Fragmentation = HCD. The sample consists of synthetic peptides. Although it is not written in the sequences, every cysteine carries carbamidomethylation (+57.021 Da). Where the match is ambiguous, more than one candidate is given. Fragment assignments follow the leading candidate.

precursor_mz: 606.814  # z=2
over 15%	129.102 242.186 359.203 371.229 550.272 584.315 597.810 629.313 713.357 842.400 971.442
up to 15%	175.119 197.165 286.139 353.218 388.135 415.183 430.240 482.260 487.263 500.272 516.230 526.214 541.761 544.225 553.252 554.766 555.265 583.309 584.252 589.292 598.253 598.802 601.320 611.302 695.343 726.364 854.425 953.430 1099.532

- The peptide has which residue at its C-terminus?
  The residue is arginine (R).

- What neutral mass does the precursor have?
  With 1.00728 as the proton mass, (m/z − 1.00728) × 2 = 1211.613 Da.

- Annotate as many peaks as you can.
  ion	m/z
y_1 +R	175.119
y_3 +PS	359.203
y_4 +A	430.240
y_5 +G	487.263
y_6 +P	584.315
y_7 +E	713.357
y_8 +E	842.400
y_9 +E	971.442
y_10 +K	1099.532
y_10++	550.272
b_2 +IK	242.186
b_3 +E	371.229
b_4 +E	500.272
b_5 +E	629.313
b_6 +P	726.364
b_8 +GA	854.425
y_7-H2O	695.343
y_9-H2O	953.430
y_10-NH3++	541.761
b_3-H2O	353.218
b_4-H2O	482.260
b_5-H2O	611.302
a_5	601.320
precursor-H2O++	597.810
EEE internal	388.135
KEEE internal	516.230

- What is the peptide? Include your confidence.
    IKEEEPGAPSR (confidence 0.99)